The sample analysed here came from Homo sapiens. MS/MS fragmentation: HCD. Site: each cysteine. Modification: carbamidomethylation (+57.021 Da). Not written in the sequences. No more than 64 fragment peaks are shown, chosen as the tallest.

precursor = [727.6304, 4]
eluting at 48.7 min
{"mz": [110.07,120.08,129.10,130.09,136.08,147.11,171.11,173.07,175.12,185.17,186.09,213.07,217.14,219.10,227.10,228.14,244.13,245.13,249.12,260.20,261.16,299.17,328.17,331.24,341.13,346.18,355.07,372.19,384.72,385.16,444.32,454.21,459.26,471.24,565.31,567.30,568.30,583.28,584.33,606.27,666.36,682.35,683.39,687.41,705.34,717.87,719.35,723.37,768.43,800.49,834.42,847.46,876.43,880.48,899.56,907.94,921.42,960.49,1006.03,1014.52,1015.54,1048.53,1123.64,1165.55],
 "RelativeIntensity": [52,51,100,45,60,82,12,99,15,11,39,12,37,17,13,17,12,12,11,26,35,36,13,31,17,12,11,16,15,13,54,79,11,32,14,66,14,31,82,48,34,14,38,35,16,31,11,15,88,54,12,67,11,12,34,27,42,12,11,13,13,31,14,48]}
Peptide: [+42.0106]-MGQLIVQSAEDPEKSESHVIQDIALK
Estimated confidence: probable, 90%
Modifications: acetylation on the N-terminus | Chemical formula: C125H207N33O44S | Monoisotopic mass: 2906.4695 Da | Precursor error: +7.9 ppm | Backbone bonds with an ion: 9 of 25 | Measured neutral mass: 2906.492 Da | Residues the ladder does not order: M1-Q7, S8-D11, P12-H18, Q21-D22
Fragment ions:
y1+	147.11
y2+	260.20
y3+	331.24
y4+	444.32
y6+	687.41
y7+	800.49
y8+	899.56
y15++	847.46
y15+++	565.31
y19++	1048.53
y1-H2O+	129.10
y1-NH3+	130.09
y17-H2O++	960.49
b2-H2O+	213.07
b3-H2O+	341.13
b4-H2O+	454.21
b5-H2O+	567.30
b6-H2O+	666.36
precursor-NH3++++	723.37
int(GQL)	299.17
imm. H	110.07